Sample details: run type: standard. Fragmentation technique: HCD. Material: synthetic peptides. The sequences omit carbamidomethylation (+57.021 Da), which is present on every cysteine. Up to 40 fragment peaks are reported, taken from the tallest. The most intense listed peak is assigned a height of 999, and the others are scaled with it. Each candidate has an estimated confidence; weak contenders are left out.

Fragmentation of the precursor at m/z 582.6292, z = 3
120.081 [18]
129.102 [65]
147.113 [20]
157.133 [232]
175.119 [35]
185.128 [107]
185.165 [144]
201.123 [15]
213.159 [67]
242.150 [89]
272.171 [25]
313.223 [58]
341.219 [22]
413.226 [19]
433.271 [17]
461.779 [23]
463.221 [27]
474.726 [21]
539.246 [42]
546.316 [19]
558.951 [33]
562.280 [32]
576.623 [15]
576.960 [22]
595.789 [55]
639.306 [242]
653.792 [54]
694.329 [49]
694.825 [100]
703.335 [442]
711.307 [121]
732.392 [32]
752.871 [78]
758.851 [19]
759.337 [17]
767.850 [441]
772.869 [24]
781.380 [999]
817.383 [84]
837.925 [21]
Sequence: ALGVQSLEEACWRAR
Posterior probability: 99%
Runners-up: n/a
Modified residues: only the fixed ones
Elemental formula: C74H120N24O23S
Theoretical neutral mass: 1744.8679 Da
Explained intensity: 68%
Neutral mass: 1744.866 Da
Order not shown by the fragments: E9-A14
Fragment annotation: 157.133 -> a(2) | 175.119 -> y(1) | 185.128 -> b(2) | 201.123 -> int. SL | 242.150 -> b(3) | 313.223 -> a(4) | 341.219 -> b(4) | 474.726 -> y(7)^2 | 539.246 -> y(8)^2 | 558.951 -> y(14)^3 | 576.623 -> prec-H2O^3 | 576.960 -> prec-NH3^3 | 595.789 -> y(9)^2 | 639.306 -> y(10)^2 | 694.329 -> y(11)-H2O^2 | 694.825 -> y(11)-NH3^2 | 703.335 -> y(11)^2 | 752.871 -> y(12)^2 | 772.869 -> y(13)-NH3^2 | 781.380 -> y(13)^2 | 837.925 -> y(14)^2